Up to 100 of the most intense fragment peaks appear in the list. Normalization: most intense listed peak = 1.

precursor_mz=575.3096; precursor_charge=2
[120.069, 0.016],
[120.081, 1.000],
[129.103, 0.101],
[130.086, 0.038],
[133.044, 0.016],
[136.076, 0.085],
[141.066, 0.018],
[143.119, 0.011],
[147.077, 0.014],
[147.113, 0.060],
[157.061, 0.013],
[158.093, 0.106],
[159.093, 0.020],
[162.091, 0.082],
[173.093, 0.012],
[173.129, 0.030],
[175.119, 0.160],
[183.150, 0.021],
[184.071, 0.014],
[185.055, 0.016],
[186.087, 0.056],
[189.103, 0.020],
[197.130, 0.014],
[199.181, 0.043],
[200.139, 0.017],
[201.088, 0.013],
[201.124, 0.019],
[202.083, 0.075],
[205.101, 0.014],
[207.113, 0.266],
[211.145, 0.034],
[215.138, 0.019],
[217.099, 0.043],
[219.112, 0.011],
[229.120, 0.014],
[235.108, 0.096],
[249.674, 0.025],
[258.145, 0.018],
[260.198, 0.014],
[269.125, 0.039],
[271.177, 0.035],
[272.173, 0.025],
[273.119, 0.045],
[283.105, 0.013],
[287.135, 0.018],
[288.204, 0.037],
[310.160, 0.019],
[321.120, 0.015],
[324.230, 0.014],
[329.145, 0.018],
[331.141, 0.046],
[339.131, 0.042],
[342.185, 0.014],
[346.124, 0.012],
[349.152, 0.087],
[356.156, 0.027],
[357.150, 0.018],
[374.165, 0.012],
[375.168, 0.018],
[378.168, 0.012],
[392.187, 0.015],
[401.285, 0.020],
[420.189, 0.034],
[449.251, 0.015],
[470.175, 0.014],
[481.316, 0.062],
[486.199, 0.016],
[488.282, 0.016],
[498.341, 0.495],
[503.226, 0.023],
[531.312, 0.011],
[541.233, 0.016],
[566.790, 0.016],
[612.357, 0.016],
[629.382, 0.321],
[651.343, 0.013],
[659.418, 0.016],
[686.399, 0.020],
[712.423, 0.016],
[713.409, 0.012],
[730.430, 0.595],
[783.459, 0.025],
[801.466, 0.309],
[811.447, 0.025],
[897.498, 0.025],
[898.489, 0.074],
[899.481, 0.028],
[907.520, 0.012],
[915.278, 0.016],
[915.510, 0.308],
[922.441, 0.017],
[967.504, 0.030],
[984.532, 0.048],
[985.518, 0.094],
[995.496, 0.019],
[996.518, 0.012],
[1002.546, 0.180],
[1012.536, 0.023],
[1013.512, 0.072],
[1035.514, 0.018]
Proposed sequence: FSNATMPIIR - firm, 99%
Chemical formula: C51H84N14O14S | Mass error: +3.0 ppm | Matched intensity: 78% | Backbone bonds with an ion: 9 of 9 | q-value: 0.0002 | Residues whose order the peaks leave open: none
Interpreted peaks: 120.08 -> imm. F, 158.09 -> y1-NH3, 173.09 -> int AT, 175.12 -> y1, 183.15 -> int PI-CO, 184.07 -> int SN-H2O, 186.09 -> int NA, 202.08 -> int SN, 207.11 -> a2, 211.15 -> int PI, 217.10 -> b2-H2O, 235.11 -> b2, 269.13 -> int NAT-H2O, 271.18 -> y2-NH3, 273.12 -> int SNA, 287.14 -> int NAT, 288.20 -> y2, 324.23 -> int PII, 331.14 -> b3-H2O, 342.19 -> int MPI, 349.15 -> b3, 374.17 -> int SNAT, 401.29 -> y3, 420.19 -> b4, 449.25 -> y8-H2O 2+, 481.32 -> y4-NH3, 498.34 -> y4, 503.23 -> b5-H2O, 612.36 -> y5-NH3, 629.38 -> y5, 712.42 -> y6-H2O, 713.41 -> y6-NH3, 730.43 -> y6, 783.46 -> y7-H2O, 801.47 -> y7, 897.50 -> y8-H2O, 898.49 -> y8-NH3, 915.51 -> y8, 984.53 -> y9-H2O, 985.52 -> y9-NH3, 1002.55 -> y9

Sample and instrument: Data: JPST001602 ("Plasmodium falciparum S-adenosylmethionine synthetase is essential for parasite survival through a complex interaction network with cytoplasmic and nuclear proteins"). Sample details: organism: Plasmodium falciparum; strain: NF54; extract: streptavidin pull-down of biotinylated proteins; method: nanoLC-MS/MS Orbitrap Exploris 480 DDA positive mode. Digestion protease: trypsin. Fragmented by HCD.